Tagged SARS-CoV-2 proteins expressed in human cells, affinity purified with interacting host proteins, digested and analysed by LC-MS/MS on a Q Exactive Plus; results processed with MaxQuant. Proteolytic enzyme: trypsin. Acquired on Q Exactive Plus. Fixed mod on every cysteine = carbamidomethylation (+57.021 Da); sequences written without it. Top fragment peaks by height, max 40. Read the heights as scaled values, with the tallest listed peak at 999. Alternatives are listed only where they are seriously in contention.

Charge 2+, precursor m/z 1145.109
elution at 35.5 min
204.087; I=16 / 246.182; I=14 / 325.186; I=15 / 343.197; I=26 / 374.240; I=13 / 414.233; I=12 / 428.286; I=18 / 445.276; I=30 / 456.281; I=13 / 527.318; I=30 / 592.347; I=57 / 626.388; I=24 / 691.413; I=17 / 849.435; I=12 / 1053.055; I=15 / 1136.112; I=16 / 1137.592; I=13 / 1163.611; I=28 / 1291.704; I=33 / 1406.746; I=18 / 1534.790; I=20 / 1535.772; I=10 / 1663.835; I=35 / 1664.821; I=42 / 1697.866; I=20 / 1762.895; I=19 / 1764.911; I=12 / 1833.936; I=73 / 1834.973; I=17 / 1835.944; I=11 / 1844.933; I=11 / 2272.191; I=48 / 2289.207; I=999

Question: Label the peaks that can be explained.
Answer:
ion	m/z
y2 +VK	246.182
y3 +Q	374.240
y4 +A	445.276
y5 +F	592.347
y6 +V	691.413
y10	1163.611
y11 +K	1291.704
y12 +D	1406.746
y13 +Q	1534.790
y14 +E	1663.835
y15 +V	1762.895
y16 +A	1833.936
y19^2 +TGI	1053.055
b4	343.197
b5 +I	456.281
b6 +A	527.318
b7 +V	626.388
b16	1697.866
b16^2	849.435
b17 +F	1844.933
b4-H2O	325.186
a5	428.286
prec-H2O^2	1136.112
prec	2289.207

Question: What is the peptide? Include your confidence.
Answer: ALTGIAVEQDKNTQEVFAQVK
P(correct): 99%
Runners-up: none found

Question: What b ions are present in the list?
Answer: b4, b5, b6, b7, b16 and b17.

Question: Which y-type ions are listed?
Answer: y2, y3, y4, y5, y6, y10, y11, y12, y13, y14, y15, y16 and y19.

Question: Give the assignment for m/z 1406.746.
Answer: m/z 1406.746 is y12: the last 12 residues (DKNTQEVFAQVK), charge 1+.